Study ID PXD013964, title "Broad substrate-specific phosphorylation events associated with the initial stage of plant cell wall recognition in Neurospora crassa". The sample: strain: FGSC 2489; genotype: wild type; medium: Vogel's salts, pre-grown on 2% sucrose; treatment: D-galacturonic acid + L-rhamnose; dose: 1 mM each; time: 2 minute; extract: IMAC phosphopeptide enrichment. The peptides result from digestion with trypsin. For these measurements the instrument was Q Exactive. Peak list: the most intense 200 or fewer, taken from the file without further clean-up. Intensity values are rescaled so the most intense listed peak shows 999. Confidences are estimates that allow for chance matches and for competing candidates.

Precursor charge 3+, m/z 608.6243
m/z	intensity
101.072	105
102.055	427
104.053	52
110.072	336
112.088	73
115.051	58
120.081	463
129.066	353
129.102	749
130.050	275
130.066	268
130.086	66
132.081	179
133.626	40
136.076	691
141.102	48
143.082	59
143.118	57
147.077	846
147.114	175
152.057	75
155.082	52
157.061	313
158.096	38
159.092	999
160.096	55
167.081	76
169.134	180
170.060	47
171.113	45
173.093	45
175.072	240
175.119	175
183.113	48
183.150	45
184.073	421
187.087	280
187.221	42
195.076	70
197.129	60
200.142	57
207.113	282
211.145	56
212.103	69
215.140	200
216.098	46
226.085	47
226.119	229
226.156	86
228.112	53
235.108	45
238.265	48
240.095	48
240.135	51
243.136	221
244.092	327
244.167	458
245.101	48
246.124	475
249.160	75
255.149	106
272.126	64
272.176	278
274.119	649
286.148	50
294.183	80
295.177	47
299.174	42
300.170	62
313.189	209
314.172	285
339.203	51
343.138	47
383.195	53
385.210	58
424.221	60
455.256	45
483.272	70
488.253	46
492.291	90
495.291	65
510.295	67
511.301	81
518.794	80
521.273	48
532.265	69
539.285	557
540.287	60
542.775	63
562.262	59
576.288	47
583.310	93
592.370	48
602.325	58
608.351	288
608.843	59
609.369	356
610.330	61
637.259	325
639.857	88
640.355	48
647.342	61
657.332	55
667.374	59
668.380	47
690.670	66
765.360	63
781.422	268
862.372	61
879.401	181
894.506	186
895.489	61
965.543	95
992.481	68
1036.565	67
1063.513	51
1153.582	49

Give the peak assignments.
imm W at 159.09, a(2) at 147.08, y(1)-H2O at 129.10, y(5)-H3PO4 at 539.29, y(2) at 244.17, imm E at 102.06, b(3)-H2O at 244.09, y(5) at 637.26, b(2)-H2O at 157.06, int. LEA at 314.17, y(7)-H3PO4 at 781.42, b(2) at 175.07, y(3)-H3PO4 at 313.19, y(8)-H3PO4 at 894.51, y(7) at 879.40, y(1) at 147.11, y(9)-H3PO4 at 965.54, y(11)-H3PO4²⁺ at 583.31, y(12)-H3PO4²⁺ at 639.86, y(2)-H2O at 226.16, y(10)-H3PO4²⁺ at 518.79, y(9)-H3PO4²⁺ at 483.27, y(9)²⁺ at 532.27, y(8) at 992.48, y(10)-H3PO4 at 1036.57, y(1)-NH3 at 130.09, int. EAA at 272.13, y(6) at 765.36, y(7)-NH3 at 862.37, y(5)-H3PO4 isotope at 540.29, y(6)-H3PO4 at 667.37, int. LEAA at 385.21, imm W isotope at 160.10, y(9) at 1063.51, y(12)-H3PO4²⁺ isotope at 640.36, y(6)-H3PO4 isotope at 668.38, int. ALN at 299.17

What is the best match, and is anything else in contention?
SSSWLEAALNKPES[Phospho]PK
Chance of being right: 99%